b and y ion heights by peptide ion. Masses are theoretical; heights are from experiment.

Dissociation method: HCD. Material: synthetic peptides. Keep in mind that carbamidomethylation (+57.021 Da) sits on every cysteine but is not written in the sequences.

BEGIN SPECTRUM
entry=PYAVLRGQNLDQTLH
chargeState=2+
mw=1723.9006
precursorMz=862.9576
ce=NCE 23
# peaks
• 156.08 <100> = y1
• 261.12 <3> = b2
• 269.16 <22> = y2
• 332.16 <5> = b3
• 370.21 <11> = y3
• 431.23 <4> = b4
• 498.27 <19> = y4
• 500.27 <1> = b9^2
• 544.31 <2> = b5
• 613.29 <9> = y5
• 614.33 <5> = b11^2
• 678.36 <9> = b12^2
• 697.38 <9> = y12^2
• 700.41 <9> = b6
• 726.38 <2> = y6
• 728.88 <28> = b13^2
• 732.90 <6> = y13^2
• 757.44 <2> = b7
• 785.42 <10> = b14^2
• 885.49 <6> = b8
• 999.54 <5> = b9
• 1025.50 <6> = y9
• 1112.62 <9> = b10
• 1181.60 <4> = y10
• 1227.65 <30> = b11
• 1294.69 <2> = y11
• 1355.71 <12> = b12
• 1456.75 <17> = b13
• 1464.79 <1> = y13
• 1569.84 <70> = b14
END SPECTRUM

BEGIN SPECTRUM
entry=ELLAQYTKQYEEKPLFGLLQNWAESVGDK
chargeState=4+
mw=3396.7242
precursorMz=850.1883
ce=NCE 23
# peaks
• 147.11 <7> = y1
• 243.13 <19> = b2
• 262.14 <4> = y2
• 319.16 <24> = y3
• 356.22 <9> = b3
• 418.23 <8> = y4
• 427.26 <6> = b4
• 446.21 <7> = y8^2
• 474.26 <2> = b8^2
• 503.24 <8> = y9^2
• 505.26 <22> = y5
• 538.29 <4> = b9^2
• 542.28 <1> = b13^3
• 555.31 <6> = b5
• 567.26 <14> = y10^2
• 612.32 <1> = b15^3
• 623.81 <6> = y11^2
• 634.30 <38> = y6
• 680.35 <5> = y12^2
• 680.35 <5> = b17^3
• 684.35 <3> = b11^2
• 705.34 <100> = y7
• 718.05 <6> = b18^3
• 718.38 <17> = b6
• 748.87 <2> = b12^2
• 755.74 <4> = b19^3
• 798.43 <4> = b20^3
• 812.91 <3> = b13^2
• 819.42 <5> = b7
• 836.44 <13> = b21^3
• 887.46 <5> = y16^2
• 891.42 <45> = y8
• 898.47 <14> = b22^3
• 917.98 <5> = b15^2
• 947.52 <4> = b8
• 991.52 <5> = b16^2
• 1005.46 <66> = y9
• 1014.85 <5> = y26^3
• 1020.03 <33> = b17^2
• 1052.54 <5> = y27^3
• 1075.58 <6> = b9
• 1076.57 <66> = b18^2
• 1080.55 <3> = y19^2
• 1084.55 <1> = b28^3
• 1133.11 <30> = b19^2
• 1133.52 <22> = y10
• 1162.08 <2> = y20^2
• 1197.14 <12> = b20^2
• 1226.11 <1> = y21^2
• 1238.64 <5> = b10
• 1246.61 <6> = y11
• 1254.16 <20> = b21^2
• 1367.68 <6> = b11
• 1382.72 <1> = b23^2
• 1496.73 <9> = b12
• 1624.82 <1> = b13
END SPECTRUM

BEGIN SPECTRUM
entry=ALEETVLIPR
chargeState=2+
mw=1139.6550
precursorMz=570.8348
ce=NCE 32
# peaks
• 175.12 <9> = y1
• 185.13 <73> = b2
• 272.17 <78> = y2
• 314.17 <18> = b3
• 385.26 <47> = y3
• 443.21 <5> = b4
• 498.34 <98> = y4
• 544.26 <4> = b5
• 597.41 <56> = y5
• 643.33 <4> = b6
• 698.46 <81> = y6
• 756.41 <2> = b7
• 827.50 <77> = y7
• 956.54 <100> = y8
• 1069.63 <1> = y9
END SPECTRUM

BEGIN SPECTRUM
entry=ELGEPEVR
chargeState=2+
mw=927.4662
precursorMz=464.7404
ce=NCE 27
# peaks
• 175.12 <7> = y1
• 243.13 <9> = b2
• 250.65 <21> = y4^2
• 274.19 <11> = y2
• 300.16 <3> = b3
• 500.28 <100> = y4
• 655.29 <2> = b6
• 686.35 <45> = y6
END SPECTRUM

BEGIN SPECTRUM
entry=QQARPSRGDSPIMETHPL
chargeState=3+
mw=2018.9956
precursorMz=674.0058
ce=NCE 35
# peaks
• 229.15 <100> = y2
• 257.12 <3> = b2
• 484.26 <5> = b4
• 498.75 <28> = b9^2
• 542.27 <7> = b10^2
• 647.34 <7> = b12^2
• 668.35 <4> = b6
• 712.86 <7> = b13^2
• 727.34 <3> = y6
• 768.88 <6> = y14^2
• 777.38 <32> = b14^2
• 827.90 <18> = b15^2
• 840.43 <3> = y7
• 882.45 <28> = y16^2
• 896.43 <22> = b16^2
END SPECTRUM

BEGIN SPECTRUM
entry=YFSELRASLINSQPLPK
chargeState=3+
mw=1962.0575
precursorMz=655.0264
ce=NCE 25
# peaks
• 147.11 <1> = y1
• 244.17 <7> = y2
• 311.14 <14> = b2
• 392.22 <2> = y7^2
• 398.17 <1> = b3
• 398.70 <1> = b6^2
• 434.22 <1> = b7^2
• 448.76 <2> = y8^2
• 454.30 <6> = y4
• 477.74 <2> = b8^2
• 505.31 <1> = y9^2
• 527.21 <1> = b4
• 534.28 <3> = b9^2
• 582.36 <1> = y5
• 590.82 <2> = b10^2
• 640.30 <1> = b5
• 647.84 <2> = b11^2
• 662.39 <2> = y12^2
• 669.39 <6> = y6
• 691.36 <1> = b12^2
• 718.93 <6> = y13^2
• 755.39 <1> = b13^2
• 783.44 <26> = y7
• 783.45 <26> = y14^2
• 796.40 <1> = b6
• 803.91 <1> = b14^2
• 826.97 <100> = y15^2
• 860.46 <1> = b15^2
• 867.44 <1> = b7
• 896.52 <5> = y8
• 900.50 <17> = y16^2
• 954.47 <2> = b8
• 1009.60 <1> = y9
• 1067.55 <11> = b9
• 1180.64 <2> = b10
• 1381.71 <1> = b12
END SPECTRUM

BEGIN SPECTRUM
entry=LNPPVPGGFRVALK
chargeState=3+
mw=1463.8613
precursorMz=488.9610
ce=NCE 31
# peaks
• 147.11 <4> = y1
• 228.13 <21> = b2
• 260.20 <1> = y2
• 325.19 <1> = b3
• 331.23 <1> = y3
• 424.26 <1> = y8^2
• 430.30 <1> = y4
• 472.79 <36> = y9^2
• 522.32 <5> = y10^2
• 570.85 <15> = y11^2
• 619.37 <100> = y12^2
• 659.89 <1> = b13^2
• 676.40 <1> = y13^2
• 790.49 <1> = y7
• 847.51 <1> = y8
• 944.57 <20> = y9
• 1043.64 <1> = y10
• 1140.69 <2> = y11
END SPECTRUM

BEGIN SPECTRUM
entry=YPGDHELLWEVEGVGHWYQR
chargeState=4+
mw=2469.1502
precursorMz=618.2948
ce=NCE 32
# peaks
• 175.12 <19> = y1
• 261.12 <7> = b2
• 285.62 <2> = b5^2
• 303.18 <14> = y2
• 350.14 <17> = b6^2
• 395.19 <20> = y5^2
• 406.68 <23> = b7^2
• 423.70 <32> = y6^2
• 463.22 <8> = b8^2
• 466.24 <37> = y3
• 473.24 <13> = y7^2
• 501.75 <69> = y8^2
• 515.91 <4> = y12^3
• 556.26 <13> = b9^2
• 566.27 <84> = y9^2
• 570.23 <9> = b5
• 615.80 <100> = y10^2
• 620.79 <16> = b10^2
• 652.32 <70> = y4
• 680.00 <3> = y16^3
• 680.33 <90> = y11^2
• 699.27 <29> = b6
• 737.35 <21> = y18^3
• 769.70 <35> = y19^3
• 773.37 <65> = y12^2
• 789.38 <23> = y5
• 812.36 <51> = b7
• 829.91 <19> = y13^2
• 841.40 <3> = b15^2
• 846.40 <89> = y6
• 886.45 <9> = y14^2
• 925.44 <64> = b8
• 945.47 <11> = y7
• 1002.49 <38> = y8
• 1111.52 <15> = b9
• 1131.53 <26> = y9
• 1230.60 <11> = y10
• 1240.56 <7> = b10
• 1359.64 <3> = y11
END SPECTRUM

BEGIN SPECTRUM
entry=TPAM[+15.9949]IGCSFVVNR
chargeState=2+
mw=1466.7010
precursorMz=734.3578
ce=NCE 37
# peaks
• 175.12 <16> = y1
• 199.11 <24> = b2
• 270.14 <22> = b3
• 289.16 <8> = y2
• 388.23 <12> = y3
• 417.18 <22> = b4
• 487.30 <9> = y4
• 530.26 <1> = b5
• 634.37 <6> = y5
• 721.40 <17> = y6
• 881.43 <18> = y7
• 938.45 <100> = y8
• 1051.54 <46> = y9
• 1198.57 <5> = y10
• 1269.61 <4> = y11
END SPECTRUM

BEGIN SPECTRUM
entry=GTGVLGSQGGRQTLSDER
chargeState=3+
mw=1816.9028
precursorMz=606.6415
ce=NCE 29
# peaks
• 159.08 <4> = b2
• 175.12 <3> = y1
• 216.10 <2> = b3
• 304.16 <17> = y2
• 315.17 <8> = b4
• 428.25 <3> = b5
• 506.22 <2> = y4
• 531.27 <1> = y9^2
• 559.78 <5> = y10^2
• 619.30 <1> = y5
• 623.81 <6> = y11^2
• 667.33 <13> = y12^2
• 695.84 <98> = y13^2
• 700.36 <1> = b8
• 700.37 <1> = b15^2
• 720.35 <1> = y6
• 752.38 <100> = y14^2
• 801.91 <5> = y15^2
• 822.40 <1> = b17^2
• 830.42 <25> = y16^2
• 970.51 <1> = b11
END SPECTRUM

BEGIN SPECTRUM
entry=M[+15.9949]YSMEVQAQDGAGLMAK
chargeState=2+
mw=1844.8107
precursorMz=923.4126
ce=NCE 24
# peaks
• 147.11 <8> = y1
• 218.15 <21> = y2
• 311.11 <61> = b2
• 349.19 <16> = y3
• 398.14 <24> = b3
• 519.30 <23> = y5
• 647.35 <36> = y7
• 658.22 <32> = b5
• 757.29 <29> = b6
• 762.38 <35> = y8
• 885.35 <21> = b7
• 890.44 <39> = y9
• 961.48 <79> = y10
• 1089.54 <100> = y11
• 1188.60 <58> = y12
• 1317.65 <49> = y13
• 1448.69 <27> = y14
• 1535.72 <51> = y15
END SPECTRUM